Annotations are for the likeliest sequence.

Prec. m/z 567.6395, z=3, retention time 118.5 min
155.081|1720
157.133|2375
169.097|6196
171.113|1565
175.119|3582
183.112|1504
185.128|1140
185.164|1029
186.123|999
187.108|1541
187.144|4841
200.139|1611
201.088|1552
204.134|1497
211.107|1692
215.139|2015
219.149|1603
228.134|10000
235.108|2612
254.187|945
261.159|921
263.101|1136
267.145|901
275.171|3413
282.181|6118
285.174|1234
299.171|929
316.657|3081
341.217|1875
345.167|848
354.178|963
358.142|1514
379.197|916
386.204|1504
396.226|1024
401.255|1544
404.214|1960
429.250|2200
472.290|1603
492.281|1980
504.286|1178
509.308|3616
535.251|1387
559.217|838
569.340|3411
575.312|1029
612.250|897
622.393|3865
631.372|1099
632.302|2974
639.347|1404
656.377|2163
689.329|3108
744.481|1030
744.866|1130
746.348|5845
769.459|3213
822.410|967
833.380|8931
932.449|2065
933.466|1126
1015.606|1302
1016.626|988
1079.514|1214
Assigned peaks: y2 = 204.134 | y3 = 275.171 | y4 = 404.214 | y5 = 535.251 | y6 = 632.302 | y6^2 = 316.657 | y7 = 689.329 | y7^2 = 345.167 | y8 = 746.348 | y9 = 833.380 | y10 = 932.449 | y11 = 1079.514 | b2 = 228.134 | b3 = 341.217 | b5 = 509.308 | b6 = 622.393 | b7 = 769.459 | y2-H2O = 186.123 | y2-NH3 = 187.108 | y4-H2O = 386.204 | b2-NH3 = 211.107 | b5-NH3 = 492.281 | a2 = 200.139 | internal GP = 155.081 | internal AI-CO = 157.133 | internal PA = 169.097 | internal AI = 185.128 | internal EA = 201.088 | internal IF = 261.159 | internal IPA = 282.181 | internal PME = 358.142 | internal NIPA = 396.226 | internal PAIF = 429.250
Putative peptide: LNIPAIFVSGGPMEAGK (confidence 0.99)
Chemical formula: C77H125N19O22S
Explained intensity: 66%
Backbone bonds with an ion: 13 of 16
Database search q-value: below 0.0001
Organism: Ruegeria pomeroyi
Precursor neutral mass: 1699.897 Da
Residues whose order the peaks leave open: L1-N2, P4-A5, G16-K17

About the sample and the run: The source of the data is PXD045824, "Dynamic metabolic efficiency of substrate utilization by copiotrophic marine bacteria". The study's record names Alteromonas macleodii and Ruegeria pomeroyi DSS-3. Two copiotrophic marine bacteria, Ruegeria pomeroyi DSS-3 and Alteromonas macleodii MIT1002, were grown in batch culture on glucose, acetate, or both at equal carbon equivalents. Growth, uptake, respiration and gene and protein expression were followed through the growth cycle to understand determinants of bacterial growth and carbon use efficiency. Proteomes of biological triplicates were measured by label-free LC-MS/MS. Protein extracts, tryptic digest; trap and C18 Reprosil-Gold nanoLC column, 190 min formic acid/acetonitrile gradient; Orbitrap Fusion, orbitrap MS1 at 240000 resolution, data-dependent ion-trap MS/MS, label-free. Experimental condition: strain: DSS-3; material: cells; medium: glucose + acetate. Digestion enzyme: trypsin. Recorded on Orbitrap Fusion.